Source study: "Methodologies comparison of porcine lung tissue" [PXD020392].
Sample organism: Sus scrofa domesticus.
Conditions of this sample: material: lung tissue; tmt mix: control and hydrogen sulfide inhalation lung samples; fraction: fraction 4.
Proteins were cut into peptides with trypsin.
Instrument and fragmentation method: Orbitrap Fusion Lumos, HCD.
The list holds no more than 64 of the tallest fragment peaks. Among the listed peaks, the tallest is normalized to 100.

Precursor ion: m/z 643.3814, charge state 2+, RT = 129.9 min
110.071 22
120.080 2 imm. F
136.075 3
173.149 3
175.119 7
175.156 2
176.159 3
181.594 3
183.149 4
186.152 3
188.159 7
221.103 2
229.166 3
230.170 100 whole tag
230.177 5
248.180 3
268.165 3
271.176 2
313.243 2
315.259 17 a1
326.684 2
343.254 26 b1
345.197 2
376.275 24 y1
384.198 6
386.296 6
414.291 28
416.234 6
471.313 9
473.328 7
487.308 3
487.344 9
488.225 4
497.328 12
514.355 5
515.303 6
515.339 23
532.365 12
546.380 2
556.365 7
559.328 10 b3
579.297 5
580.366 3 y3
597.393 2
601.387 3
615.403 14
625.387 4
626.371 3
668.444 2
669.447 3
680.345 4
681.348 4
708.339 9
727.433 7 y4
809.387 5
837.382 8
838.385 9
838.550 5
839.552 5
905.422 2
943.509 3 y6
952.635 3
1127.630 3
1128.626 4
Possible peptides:
  [TMT6plex]-ITDFGFK[TMT6plex], highly likely, 95%
PTMs: a TMT 6/10/11-plex tag on the N-terminus and a TMT 6/10/11-plex tag on K7 | Elemental formula: C56[13C]8H98N10[15N]2O15 | Theoretical neutral mass: 1284.7484 Da | Backbone bonds with an ion: 4 of 6 | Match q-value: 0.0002 | Neutral mass: 1284.748 Da | Order not fixed by the main ion series: T2-D3, G5-F6
Apparently also in the isolation window: [TMT6plex]-GEYEEHLGILGPIIR, 3+, precursor 642.36. Ions: y1 = 175.119 | b2 = 416.234 | b3 = 579.297 | y6 = 668.444 | b4 = 708.339 | b5 = 837.382 | y8 = 838.550